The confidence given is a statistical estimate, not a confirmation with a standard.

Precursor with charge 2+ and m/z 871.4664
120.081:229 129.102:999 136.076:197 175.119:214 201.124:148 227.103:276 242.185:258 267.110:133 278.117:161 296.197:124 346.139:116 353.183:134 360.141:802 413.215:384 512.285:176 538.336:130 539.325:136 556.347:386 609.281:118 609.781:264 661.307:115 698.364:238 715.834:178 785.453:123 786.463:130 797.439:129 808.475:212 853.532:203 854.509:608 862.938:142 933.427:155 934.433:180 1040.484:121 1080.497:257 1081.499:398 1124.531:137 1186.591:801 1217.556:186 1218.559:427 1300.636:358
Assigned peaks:
413.215  y3+
512.285  y4+
698.364  y5+
797.439  y6+
1186.591  y9+
1300.636  y10+
201.124  b2+
556.347  b5+
129.102  y1-H2O+
296.197  b3-H2O+
538.336  b5-H2O+
539.325  b5-NH3+
136.076  Y immonium
ID: LSLKNPEYVWVHEK
Posterior probability: 0.99
Also possible: none close
PTMs: none
Precursor mass error: -1.0 ppm
Intensity explained: 40%
Protein match: Probable ATP-dependent RNA helicase DDX10 (DDX10, Q13206)
Taxon: Homo sapiens
Neutral mass: 1740.918 Da

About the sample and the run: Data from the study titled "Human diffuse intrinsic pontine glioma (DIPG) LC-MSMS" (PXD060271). Source organism: Homo sapiens. Conditions of this sample: material: cells; extract: anti-Flag immunoprecipitation. The proteins underwent trypsin digestion. Mass spectrometer: Q Exactive HF. Fragmentation method: HCD.